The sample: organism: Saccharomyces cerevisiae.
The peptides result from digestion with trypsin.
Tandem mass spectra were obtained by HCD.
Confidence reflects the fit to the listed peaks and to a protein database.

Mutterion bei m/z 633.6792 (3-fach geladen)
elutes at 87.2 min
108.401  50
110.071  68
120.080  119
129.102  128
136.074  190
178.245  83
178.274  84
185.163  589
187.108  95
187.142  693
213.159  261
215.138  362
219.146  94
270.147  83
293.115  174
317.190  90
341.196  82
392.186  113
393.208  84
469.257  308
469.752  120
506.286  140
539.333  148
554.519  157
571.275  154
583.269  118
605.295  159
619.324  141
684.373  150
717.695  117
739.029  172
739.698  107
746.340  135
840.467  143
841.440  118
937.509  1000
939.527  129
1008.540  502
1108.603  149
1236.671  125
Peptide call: LVSSIYEVAPGVLTEHGK, probability 0.90
Elemental formula: C86H139N21O27; Mass error: +0.4 ppm; Cleavages seen: 8 of 17; Stretches of unproven order: L1-V2, S3-Y6, E7-V8, G11-V12, T14-E15, H16-K18
Peak identities:
108.401  50 = n/a
110.071  68 = Imm-H
120.080  119 = n/a
129.102  128 = y1-H2O
136.074  190 = Imm-Y
178.245  83 = n/a
178.274  84 = n/a
185.163  589 = a2
187.108  95 = y2-NH3
187.142  693 = internal LT-CO
213.159  261 = b2
215.138  362 = internal LT
219.146  94 = n/a
270.147  83 = n/a
293.115  174 = internal YE
317.190  90 = n/a
341.196  82 = y3
392.186  113 = n/a
393.208  84 = n/a
469.257  308 = y9++
469.752  120 = n/a
506.286  140 = n/a
539.333  148 = n/a
554.519  157 = n/a
571.275  154 = y5
583.269  118 = n/a
605.295  159 = n/a
619.324  141 = n/a
684.373  150 = y6
717.695  117 = n/a
739.029  172 = n/a
739.698  107 = n/a
746.340  135 = n/a
840.467  143 = y8
841.440  118 = n/a
937.509  1000 = y9
939.527  129 = n/a
1008.540  502 = y10
1108.603  149 = n/a
1236.671  125 = y12